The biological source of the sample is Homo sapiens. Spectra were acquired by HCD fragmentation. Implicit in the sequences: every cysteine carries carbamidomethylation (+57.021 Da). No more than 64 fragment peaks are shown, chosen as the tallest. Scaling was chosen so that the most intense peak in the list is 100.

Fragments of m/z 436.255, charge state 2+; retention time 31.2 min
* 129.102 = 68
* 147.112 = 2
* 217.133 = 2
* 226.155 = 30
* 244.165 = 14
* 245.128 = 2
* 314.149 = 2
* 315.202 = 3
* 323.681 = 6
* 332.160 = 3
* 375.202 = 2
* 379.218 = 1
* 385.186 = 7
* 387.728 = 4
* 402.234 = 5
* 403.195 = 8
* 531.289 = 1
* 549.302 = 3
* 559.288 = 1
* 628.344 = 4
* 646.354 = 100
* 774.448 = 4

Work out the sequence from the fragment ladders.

The precursor appears at m/z 436.255 with charge 2+; its neutral mass is 870.495 Da.

Reading from the C-terminal end, the y series starts at water plus a proton (19.018):
y1 147.112: +128.094 = K
y2 244.165: +97.053 = P
y3 315.202: +71.037 = A
y4 402.234: +87.032 = S
y5 549.302: +147.068 = F
y6 646.354: +97.052 = P
y7 774.448: +128.094 = K
What remains between the final y ion and the whole peptide (MH+)? 97.05 = P

With a proton (1.007) as the starting point, the b ladder from the N-terminus reads:
b2 226.155: +225.148 = a gap, perhaps K + P
b? 628.344: +402.189 = a stretch of undetermined residues
Gap between the last b ion and the whole peptide (MH+, less water): 225.15 = a gap, perhaps K + P

The match is the peptide PKPFSAPK. Its calculated mass is 870.496 Da.

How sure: 99%
Labelled peaks: y1 = 147.112, y2 = 244.165, y3 = 315.202, y4 = 402.234, y5 = 549.302, y6 = 646.354, y6^2 = 323.681, y7 = 774.448, y7^2 = 387.728, b2 = 226.155, b6 = 628.344, y1-18 = 129.102, y5-18 = 531.289, y7-17^2 = 379.218, internal PF-28 = 217.133, internal PF = 245.128, internal PFS-18 = 314.149, internal PFS = 332.160, internal PFSA = 403.195